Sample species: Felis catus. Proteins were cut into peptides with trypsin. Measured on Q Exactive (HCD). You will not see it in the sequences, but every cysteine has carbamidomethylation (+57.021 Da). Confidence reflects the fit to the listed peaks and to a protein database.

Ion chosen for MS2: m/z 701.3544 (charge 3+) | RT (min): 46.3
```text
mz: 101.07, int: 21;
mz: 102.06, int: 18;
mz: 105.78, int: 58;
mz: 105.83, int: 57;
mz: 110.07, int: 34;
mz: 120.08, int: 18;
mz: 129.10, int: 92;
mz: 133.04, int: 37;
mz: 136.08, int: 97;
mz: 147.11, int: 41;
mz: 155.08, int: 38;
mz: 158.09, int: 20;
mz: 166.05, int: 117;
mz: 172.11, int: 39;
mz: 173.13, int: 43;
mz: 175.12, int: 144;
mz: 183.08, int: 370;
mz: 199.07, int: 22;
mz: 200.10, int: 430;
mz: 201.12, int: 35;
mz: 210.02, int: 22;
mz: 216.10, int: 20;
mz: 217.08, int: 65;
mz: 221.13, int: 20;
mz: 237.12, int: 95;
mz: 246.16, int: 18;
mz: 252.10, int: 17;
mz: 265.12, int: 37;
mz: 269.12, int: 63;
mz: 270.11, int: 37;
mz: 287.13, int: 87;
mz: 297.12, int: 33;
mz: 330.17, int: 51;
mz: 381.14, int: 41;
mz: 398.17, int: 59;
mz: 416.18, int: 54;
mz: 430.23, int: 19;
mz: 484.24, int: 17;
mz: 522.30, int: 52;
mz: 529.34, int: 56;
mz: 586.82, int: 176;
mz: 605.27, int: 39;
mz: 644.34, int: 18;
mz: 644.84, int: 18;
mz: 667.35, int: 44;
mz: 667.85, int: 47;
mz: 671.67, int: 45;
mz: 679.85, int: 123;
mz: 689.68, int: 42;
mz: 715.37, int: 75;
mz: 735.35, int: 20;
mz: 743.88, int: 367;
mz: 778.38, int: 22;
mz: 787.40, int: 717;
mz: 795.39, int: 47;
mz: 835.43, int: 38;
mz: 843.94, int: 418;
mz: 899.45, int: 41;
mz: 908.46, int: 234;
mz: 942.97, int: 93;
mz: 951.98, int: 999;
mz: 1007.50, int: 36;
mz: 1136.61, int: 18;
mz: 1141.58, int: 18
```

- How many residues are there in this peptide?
  20 residues long.

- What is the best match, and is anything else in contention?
  AQSELSGAADEASRAEIQIR (99%)

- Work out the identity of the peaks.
  101.07: imm. Q; 102.06: imm. E; 158.09: y1-NH3; 172.11: a2; 173.13: internal-LS-CO; 175.12: y1; 183.08: b2-NH3; 199.07: internal-SE-H2O; 200.10: b2; 201.12: internal-LS; 216.10: internal-QS; 217.08: internal-SE; 269.12: b3-H2O; 270.11: b3-NH3; 287.13: b3; 330.17: internal-SEL; 398.17: b4-H2O; 416.18: b4; 522.30: y9(2+); 529.34: y4; 586.82: y10(2+); 644.34: y11(2+); 644.84: y11(2+) isotope; 679.85: y12(2+); 715.37: y13(2+); 743.88: y14(2+); 787.40: y15(2+); 835.43: y16-NH3(2+); 843.94: y16(2+); 899.45: y17-H2O(2+); 908.46: y17(2+); 942.97: y18-H2O(2+); 951.98: y18(2+); 1007.50: y19-NH3(2+)

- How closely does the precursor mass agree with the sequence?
  Calculation gives m/z 701.3539, hence an error of +0.7 ppm.